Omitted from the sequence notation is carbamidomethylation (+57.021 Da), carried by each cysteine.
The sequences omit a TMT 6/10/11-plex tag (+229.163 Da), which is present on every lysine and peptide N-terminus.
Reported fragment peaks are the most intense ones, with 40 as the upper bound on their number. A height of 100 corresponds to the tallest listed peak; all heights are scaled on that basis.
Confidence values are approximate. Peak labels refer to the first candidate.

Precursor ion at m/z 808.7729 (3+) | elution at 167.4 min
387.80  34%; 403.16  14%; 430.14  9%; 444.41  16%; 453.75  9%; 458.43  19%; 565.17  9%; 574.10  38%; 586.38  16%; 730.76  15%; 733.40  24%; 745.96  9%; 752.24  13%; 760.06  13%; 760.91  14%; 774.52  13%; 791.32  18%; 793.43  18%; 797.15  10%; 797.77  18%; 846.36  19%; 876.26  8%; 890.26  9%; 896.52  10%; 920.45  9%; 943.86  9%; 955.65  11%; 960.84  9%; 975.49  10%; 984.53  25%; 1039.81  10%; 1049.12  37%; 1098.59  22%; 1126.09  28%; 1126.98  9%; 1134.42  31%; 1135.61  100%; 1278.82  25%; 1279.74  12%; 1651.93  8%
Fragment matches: 387.80 y4^2+, 458.43 b2, 574.10 y7^2+, 586.38 b4, 733.40 b5, 760.91 y10^2+, 774.52 y4, 846.36 y12^2+, 890.26 b14^2+, 920.45 y13^2+, 955.65 y14^2+, 975.49 y15-NH3^2+ or y15-H2O^2+, 1039.81 y16-H2O^2+, 1126.09 b16^2+, 1278.82 b10, 1279.74 b10 iso1
Proposed peptide: VEGAFATIMEWAN(+0.98)EIKR, 0.95
Formula: C104[13C]8H176N24[15N]2O31S | Calculated monoisotopic mass: 2423.2925 Da | Precursor mass error: +1.8 ppm | Matched intensity: 40% | Bond coverage: 9 of 16 | Protein: Pyruvate, phosphate dikinase (PPDK, A0SNX6) | Location: 512-528 | Protein's organism: Paratrimastix pyriformis | Neutral mass: 2423.297 Da

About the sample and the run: Sample from Paratrimastix pyriformis. Sample details: material: cells; tmt channels: differential centrifugation subcellular fractions (LOPIT). Enzyme: trypsin. The spectra come from Orbitrap Fusion, and fragmentation was by CID. Fragments were measured at unit resolution, so match them within 0.5 m/z.